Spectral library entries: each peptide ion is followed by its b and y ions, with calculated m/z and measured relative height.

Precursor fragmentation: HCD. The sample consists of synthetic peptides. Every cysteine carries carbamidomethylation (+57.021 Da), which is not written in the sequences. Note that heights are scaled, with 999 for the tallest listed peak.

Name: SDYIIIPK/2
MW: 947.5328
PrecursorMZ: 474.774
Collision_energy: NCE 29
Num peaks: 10
147.113 320 y1
203.066 240 b2
244.166 999 y2
357.250 160 y3
366.130 160 b3
470.334 270 y4
479.214 60 b4
583.418 200 y5
746.481 240 y6
861.508 50 y7

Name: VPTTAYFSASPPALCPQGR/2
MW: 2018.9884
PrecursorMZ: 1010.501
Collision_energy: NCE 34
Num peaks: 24
175.119 50 y1
197.128 120 b2
232.140 40 y2
298.176 60 b3
360.199 10 y3
399.224 70 b4
457.252 280 y4
470.261 160 b5
498.258 100 y9^2+
617.282 150 y5
633.324 80 b6
730.366 70 y6
780.393 20 b7
801.404 30 y7
898.456 150 y8
995.509 999 y9
1082.541 430 y10
1153.578 280 y11
1240.610 519 y12
1387.679 440 y13
1550.742 280 y14
1621.779 110 y15
1722.827 50 y16
1823.875 50 y17

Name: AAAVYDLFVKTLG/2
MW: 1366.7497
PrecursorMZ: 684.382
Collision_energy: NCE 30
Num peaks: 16
143.081 350 b2
189.123 100 y2
214.119 999 b3
290.171 40 y3
313.187 420 b4
418.266 420 y4
517.334 160 y5
591.277 60 b6
664.403 150 y6
777.487 100 y7
851.430 90 b8
892.514 160 y8
950.498 70 b9
1055.577 370 y9
1154.646 40 y10
1179.641 190 b11

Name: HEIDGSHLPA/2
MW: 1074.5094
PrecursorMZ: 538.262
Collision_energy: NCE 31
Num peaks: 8
187.108 250 y2
267.109 440 b2
300.192 999 y3
388.670 639 b7^2+
639.273 440 b6
776.332 539 b7
809.415 440 y8
938.458 290 y9

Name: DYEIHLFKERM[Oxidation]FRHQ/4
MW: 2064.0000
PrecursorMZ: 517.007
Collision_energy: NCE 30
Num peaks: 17
147.076 140 y1
279.098 140 b2
284.135 20 y2
408.140 30 b3
445.724 30 y6^2+
469.915 30 y10^3+
510.246 50 y7^2+
515.602 579 y11^3+
553.296 400 y12^3+
574.293 90 y8^2+
587.305 10 y4
596.310 999 y13^3+
647.827 260 y9^2+
650.665 170 y14^3+
704.369 330 y10^2+
772.899 150 y11^2+
829.441 20 y12^2+

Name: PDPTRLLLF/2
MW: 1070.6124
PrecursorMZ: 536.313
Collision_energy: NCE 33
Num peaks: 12
166.086 220 y1
213.087 370 b2
279.170 110 y2
397.232 60 b7^2+
430.274 70 y7^2+
453.774 60 b8^2+
680.373 40 b6
762.487 30 y6
793.457 160 b7
859.540 999 y7
906.541 90 b8
974.567 180 y8

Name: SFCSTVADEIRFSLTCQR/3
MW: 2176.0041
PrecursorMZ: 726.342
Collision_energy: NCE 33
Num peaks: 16
175.119 70 y1
235.108 160 b2
395.138 100 b3
534.274 20 y8^2+
564.256 30 y4
590.816 150 y9^2+
655.338 280 y10^2+
677.340 20 y5
712.851 130 y11^2+
748.370 539 y12^2+
764.372 40 y6
797.904 370 y13^2+
848.428 490 y14^2+
891.944 959 y15^2+
911.440 60 y7
971.959 999 y16^2+

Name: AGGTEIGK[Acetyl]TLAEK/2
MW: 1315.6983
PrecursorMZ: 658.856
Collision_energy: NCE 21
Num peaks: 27
129.066 10 b2
147.113 90 y1
186.087 20 b3
276.155 120 y2
287.135 110 b4
347.193 170 y3
416.178 230 b5
451.271 10 y8^2+
460.277 80 y4
515.793 10 y9^2+
529.262 310 b6
561.324 190 y5
566.316 70 y10^2+
586.283 40 b7
594.827 120 y11^2+
623.338 70 y12^2+
731.430 100 y6
756.389 80 b8
788.451 999 y7
857.436 30 b9
901.535 400 y8
970.520 50 b10
1030.578 200 y9
1041.557 60 b11
1131.626 10 y10
1170.600 60 b12
1188.647 10 y11

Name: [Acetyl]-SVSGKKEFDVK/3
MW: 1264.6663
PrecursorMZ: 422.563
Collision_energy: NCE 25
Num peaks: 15
147.113 140 y1
229.118 30 b2
246.181 609 y2
316.150 20 b3
361.208 10 y3
379.706 10 b7^2+
447.258 20 y7^2+
475.769 170 y8^2+
508.277 40 y4
510.753 280 b9^2+
519.285 999 y9^2+
568.819 340 y10^2+
629.362 10 b6
637.319 40 y5
765.414 50 y6

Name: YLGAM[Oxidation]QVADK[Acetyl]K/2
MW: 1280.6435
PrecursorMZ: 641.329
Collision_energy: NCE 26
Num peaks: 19
147.113 80 y1
277.155 380 b2
317.218 420 y2
334.176 260 b3
405.213 80 b4
432.245 200 y3
439.226 160 y7^2+
474.745 60 y8^2+
503.282 400 y4
552.249 40 b5
559.797 310 y10^2+
602.351 180 y5
680.307 30 b6
730.409 170 y6
779.376 50 b7
877.445 220 y7
948.482 120 y8
1005.503 999 y9
1118.587 40 y10

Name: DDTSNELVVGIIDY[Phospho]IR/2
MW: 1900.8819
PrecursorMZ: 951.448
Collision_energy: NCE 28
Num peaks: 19
175.119 90 y1
231.061 10 b2
288.203 20 y2
332.109 30 b3
531.233 90 y3
533.184 20 b5
646.260 130 y4
662.226 160 b6
759.344 300 y5
775.310 140 b7
872.428 130 y6
874.379 100 b8
929.449 999 y7
973.447 20 b9
1028.518 819 y8
1127.586 410 y9
1240.670 250 y10
1369.713 30 y11
1483.756 30 y12